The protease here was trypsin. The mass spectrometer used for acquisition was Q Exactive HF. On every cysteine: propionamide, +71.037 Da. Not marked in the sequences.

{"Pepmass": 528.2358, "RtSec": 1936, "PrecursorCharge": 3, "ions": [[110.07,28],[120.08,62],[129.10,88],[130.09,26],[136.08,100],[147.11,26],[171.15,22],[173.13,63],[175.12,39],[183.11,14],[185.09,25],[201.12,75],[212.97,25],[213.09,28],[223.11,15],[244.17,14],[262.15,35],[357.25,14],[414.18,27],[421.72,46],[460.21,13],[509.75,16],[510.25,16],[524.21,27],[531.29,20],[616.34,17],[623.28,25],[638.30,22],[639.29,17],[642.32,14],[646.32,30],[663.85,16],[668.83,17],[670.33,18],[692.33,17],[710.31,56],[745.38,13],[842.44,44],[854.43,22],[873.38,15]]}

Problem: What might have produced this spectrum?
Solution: EHFPQAYSVDM[Oxidation]SR, probability 0.99

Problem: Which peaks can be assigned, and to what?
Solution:
- imm H, 110.07
- imm F, 120.08
- imm Y, 136.08
- y1, 175.12
- y2, 262.15
- b3, 414.18
- y4-CH4SO, 460.21
- y4, 524.21
- y5, 623.28
- b5, 639.29
- y6-CH4SO, 646.32
- b6, 710.31
- b7, 873.38

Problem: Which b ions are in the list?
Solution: b3, b5, b6 and b7.

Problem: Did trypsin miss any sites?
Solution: Missed cleavages: none.